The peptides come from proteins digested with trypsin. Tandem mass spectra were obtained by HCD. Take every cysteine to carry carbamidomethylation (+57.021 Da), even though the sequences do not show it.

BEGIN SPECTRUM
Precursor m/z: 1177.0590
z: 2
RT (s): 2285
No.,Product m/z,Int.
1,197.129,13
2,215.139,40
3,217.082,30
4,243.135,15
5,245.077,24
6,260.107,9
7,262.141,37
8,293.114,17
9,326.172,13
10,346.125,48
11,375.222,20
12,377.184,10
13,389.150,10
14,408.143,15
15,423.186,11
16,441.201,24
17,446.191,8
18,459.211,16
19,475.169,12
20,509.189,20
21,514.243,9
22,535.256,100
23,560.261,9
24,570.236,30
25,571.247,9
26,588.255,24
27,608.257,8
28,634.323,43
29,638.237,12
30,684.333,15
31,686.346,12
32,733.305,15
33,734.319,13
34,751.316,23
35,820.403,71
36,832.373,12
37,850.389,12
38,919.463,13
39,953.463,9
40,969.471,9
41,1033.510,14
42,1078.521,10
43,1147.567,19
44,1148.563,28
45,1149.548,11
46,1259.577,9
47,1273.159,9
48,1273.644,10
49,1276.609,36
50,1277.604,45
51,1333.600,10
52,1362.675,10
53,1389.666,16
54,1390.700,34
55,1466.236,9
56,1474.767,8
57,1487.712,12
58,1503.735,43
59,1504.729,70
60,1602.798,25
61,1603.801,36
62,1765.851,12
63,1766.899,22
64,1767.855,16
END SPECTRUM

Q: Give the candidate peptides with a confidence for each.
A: EITDEYVNLENNVWVCIDK
Certainty: high

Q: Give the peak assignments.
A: 215.139 = a2, 217.082 = int. TD, 243.135 = b2, 245.077 = int. DE, 260.107 = int. VC, 262.141 = y2, 293.114 = int. EY, 326.172 = b3-H2O, 346.125 = int. TDE, 375.222 = y3, 377.184 = int. YVN, 389.150 = int. CID, 408.143 = int. DEY, 441.201 = b4-H2O, 459.211 = b4, 509.189 = int. TDEY, 514.243 = int. NNVW, 535.256 = y4, 560.261 = a5, 570.236 = b5-H2O, 588.255 = b5, 634.323 = y5, 686.346 = y11-H2O 2+, 733.305 = b6-H2O, 751.316 = b6, 820.403 = y6, 832.373 = b7-H2O, 850.389 = b7, 919.463 = y7, 1033.510 = y8, 1147.567 = y9, 1259.577 = y10-NH3, 1276.609 = y10, 1277.604 = y10 13C, 1389.666 = y11, 1503.735 = y12, 1504.729 = y12 13C, 1602.798 = y13, 1603.801 = y13 13C, 1765.851 = y14

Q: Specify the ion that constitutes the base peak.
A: Ion y4 is the peak at m/z 535.256: the last 4 residues (CIDK), charge 1+.

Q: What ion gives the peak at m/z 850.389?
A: The signal at m/z 850.389 is annotated b7: the first 7 residues (EITDEYV), charge 1+.

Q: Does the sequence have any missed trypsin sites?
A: None were missed.